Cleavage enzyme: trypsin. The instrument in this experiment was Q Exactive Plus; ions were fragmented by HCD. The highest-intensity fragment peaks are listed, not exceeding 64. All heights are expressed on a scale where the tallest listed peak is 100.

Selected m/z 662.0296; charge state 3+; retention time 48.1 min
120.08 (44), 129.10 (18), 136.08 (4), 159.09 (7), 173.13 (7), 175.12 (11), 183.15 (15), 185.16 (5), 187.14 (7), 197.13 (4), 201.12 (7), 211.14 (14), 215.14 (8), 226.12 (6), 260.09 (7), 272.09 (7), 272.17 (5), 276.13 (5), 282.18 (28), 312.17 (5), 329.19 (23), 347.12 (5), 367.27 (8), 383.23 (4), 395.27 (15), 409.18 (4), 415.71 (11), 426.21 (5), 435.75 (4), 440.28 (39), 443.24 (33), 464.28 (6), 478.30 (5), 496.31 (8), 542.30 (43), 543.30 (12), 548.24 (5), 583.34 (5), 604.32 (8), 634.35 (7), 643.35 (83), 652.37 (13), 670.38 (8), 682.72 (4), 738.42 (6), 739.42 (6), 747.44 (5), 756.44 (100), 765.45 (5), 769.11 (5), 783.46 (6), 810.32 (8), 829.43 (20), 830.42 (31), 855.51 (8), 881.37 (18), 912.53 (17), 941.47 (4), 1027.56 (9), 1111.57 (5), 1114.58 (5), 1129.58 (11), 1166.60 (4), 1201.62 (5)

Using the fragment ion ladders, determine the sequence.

Precursor at m/z 662.0296 and 3+, hence neutral mass 1983.067 Da.

Start at 19.018 (water plus a proton) and follow the y series from the C-terminus:
y1 175.12: +156.10 = R
y2 272.17: +97.05 = P
y3 329.19: +57.02 = G
y4 443.24: +114.05 = N
y5 542.30: +99.06 = V
y6 643.35: +101.05 = T
y7 756.44: +113.09 = L/I
y8 855.51: +99.07 = V
y9 912.53: +57.02 = G
y10 1027.56: +115.03 = D
y11 1114.58: +87.02 = S
y12 1201.62: +87.04 = S
Last y ion to MH+: 782.45 = a gap, not read here

Here is the b series, read from the N-terminus and starting from a proton (1.007):
b2 211.14: +210.13 = a gap (could be L/I + P, in either order)
b3 282.18: +71.04 = A
b4 395.27: +113.09 = L/I
b5 496.31: +101.04 = T
b6 583.34: +87.03 = S
b7 670.38: +87.04 = S
b8 783.46: +113.08 = L/I
b? 1129.58: +346.12 = a gap (could be C(+57.02) + W, in either order)

Putting the steps together: [gap 210.13]ALTSSLSSDGVLTVNGPR. This is not a full sequence. I and L are not distinguished.

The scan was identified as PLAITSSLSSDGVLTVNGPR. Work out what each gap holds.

The gap of 210.13 is PL, calculated 210.137.
Its calculated mass is 1983.064 Da, and the precursor gives 1983.067.

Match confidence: confident
Ions assigned: 173.13 [internal SL-CO]; 175.12 [y1]; 183.15 [a2]; 187.14 [internal IT-CO]; 197.13 [internal IT-H2O]; 201.12 [internal SL]; 211.14 [b2]; 215.14 [internal IT]; 260.09 [internal SDG]; 272.17 [y2]; 282.18 [b3]; 312.17 [y3-NH3]; 329.19 [y3]; 347.12 [internal SSDG]; 367.27 [a4]; 395.27 [b4]; 426.21 [y4-NH3]; 443.24 [y4]; 478.30 [b5-H2O]; 496.31 [b5]; 542.30 [y5]; 583.34 [b6]; 643.35 [y6]; 652.37 [b7-H2O]; 670.38 [b7]; 738.42 [y7-H2O]; 739.42 [y7-NH3]; 756.44 [y7]; 765.45 [b8-H2O]; 783.46 [b8]; 855.51 [y8]; 912.53 [y9]; 1027.56 [y10]; 1111.57 [b12-H2O]; 1114.58 [y11]; 1129.58 [b12]; 1201.62 [y12]